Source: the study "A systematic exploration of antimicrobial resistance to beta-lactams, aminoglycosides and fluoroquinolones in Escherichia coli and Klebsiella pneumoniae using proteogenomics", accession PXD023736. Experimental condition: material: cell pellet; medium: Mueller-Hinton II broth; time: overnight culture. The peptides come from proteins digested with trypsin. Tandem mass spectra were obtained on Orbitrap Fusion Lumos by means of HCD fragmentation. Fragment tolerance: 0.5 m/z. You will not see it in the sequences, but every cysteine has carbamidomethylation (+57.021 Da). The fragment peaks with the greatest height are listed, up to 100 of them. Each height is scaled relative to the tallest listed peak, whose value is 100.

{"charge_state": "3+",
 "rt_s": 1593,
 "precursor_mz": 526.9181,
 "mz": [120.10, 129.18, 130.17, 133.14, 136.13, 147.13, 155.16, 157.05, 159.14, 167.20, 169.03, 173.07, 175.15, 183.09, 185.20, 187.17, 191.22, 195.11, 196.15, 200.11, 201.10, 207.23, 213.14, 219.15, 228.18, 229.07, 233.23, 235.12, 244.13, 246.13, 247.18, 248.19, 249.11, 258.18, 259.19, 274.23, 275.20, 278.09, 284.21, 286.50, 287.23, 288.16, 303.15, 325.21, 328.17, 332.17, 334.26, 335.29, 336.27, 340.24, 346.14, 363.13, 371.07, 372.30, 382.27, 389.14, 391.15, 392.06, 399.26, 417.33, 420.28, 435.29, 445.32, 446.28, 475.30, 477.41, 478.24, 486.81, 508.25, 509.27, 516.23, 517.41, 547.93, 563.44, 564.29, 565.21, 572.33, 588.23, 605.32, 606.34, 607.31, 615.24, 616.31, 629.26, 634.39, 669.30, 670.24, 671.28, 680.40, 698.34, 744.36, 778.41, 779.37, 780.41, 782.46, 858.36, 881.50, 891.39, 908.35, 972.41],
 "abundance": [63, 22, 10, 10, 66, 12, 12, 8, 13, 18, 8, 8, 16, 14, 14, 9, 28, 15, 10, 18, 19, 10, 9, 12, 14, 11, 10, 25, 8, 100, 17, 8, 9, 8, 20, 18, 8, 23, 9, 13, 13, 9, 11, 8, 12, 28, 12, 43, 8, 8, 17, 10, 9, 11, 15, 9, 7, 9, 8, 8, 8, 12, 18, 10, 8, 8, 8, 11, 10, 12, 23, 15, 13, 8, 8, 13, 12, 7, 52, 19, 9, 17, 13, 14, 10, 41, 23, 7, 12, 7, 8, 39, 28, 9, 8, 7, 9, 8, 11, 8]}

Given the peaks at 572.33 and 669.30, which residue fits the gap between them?
They sit 96.97 apart, and that matches proline (P) (residue mass 97.05).

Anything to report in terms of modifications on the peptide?
Reportable modification: yes; oxidation on M2 and oxidation on M11.

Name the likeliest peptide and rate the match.
EM(+15.99)SAQAYLPHM(+15.99)LR, probability 99%

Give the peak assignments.
- 136.13: immonium Y
- 157.05: y1-H2O
- 175.15: y1
- 249.11: a2
- 335.29: y5++
- 346.14: b3-H2O
- 392.06: y6++
- 399.26: b7++
- 435.29: y3 or b4
- 572.33: y4
- 634.39: b6
- 669.30: y5
- 670.24: y5 isotope
- 782.46: y6

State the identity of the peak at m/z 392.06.
The ion at m/z 392.06 is y6++, corresponding to the last 6 residues (LPHMLR), charge 2+.

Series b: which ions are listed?
b6 and b7.

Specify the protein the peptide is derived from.
3-dehydroquinate synthase (aroB, Q8X824), residues 309 to 321.

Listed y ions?
y1, y4, y5 and y6.